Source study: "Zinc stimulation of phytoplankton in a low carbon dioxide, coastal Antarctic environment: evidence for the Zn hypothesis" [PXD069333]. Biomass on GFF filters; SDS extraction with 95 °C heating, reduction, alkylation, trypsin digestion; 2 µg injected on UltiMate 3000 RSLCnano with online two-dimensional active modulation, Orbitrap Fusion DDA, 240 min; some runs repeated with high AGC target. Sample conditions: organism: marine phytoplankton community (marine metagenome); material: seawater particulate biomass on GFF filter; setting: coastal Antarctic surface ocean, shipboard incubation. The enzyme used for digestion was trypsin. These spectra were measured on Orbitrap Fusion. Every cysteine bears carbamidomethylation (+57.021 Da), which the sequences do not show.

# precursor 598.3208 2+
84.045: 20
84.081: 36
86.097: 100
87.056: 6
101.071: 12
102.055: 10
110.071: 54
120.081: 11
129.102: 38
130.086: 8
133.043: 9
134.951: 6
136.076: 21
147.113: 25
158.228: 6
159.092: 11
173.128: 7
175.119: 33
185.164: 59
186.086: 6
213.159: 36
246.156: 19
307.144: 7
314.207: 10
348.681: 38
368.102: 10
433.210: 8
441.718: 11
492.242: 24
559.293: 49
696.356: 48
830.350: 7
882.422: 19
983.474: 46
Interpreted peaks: 175.119 y1 +R, 246.156 y2 +A, 559.293 y5 +NQA, 696.356 y6 +H, 348.681 y6++, 882.422 y7 +W, 441.718 y7++, 983.474 y8 +T, 492.242 y8++, 213.159 b2 +IV, 314.207 b3 +T, 433.210 y7-NH3++, 185.164 a2, 84.045 imm Q-NH3, 86.097 imm L/I, 87.056 imm N, 101.071 imm Q, 110.071 imm H, 159.092 imm W
Assignment: IVTWHNQAAR
Confidence: confident, 99%
Close rivals: nothing close
Mods: none
Elemental formula: C53H82N18O14
Theoretical neutral mass: 1194.6258 Da
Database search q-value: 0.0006
Observed mass: 1194.627 Da
Residues whose order the peaks leave open: I1-V2, N6-A8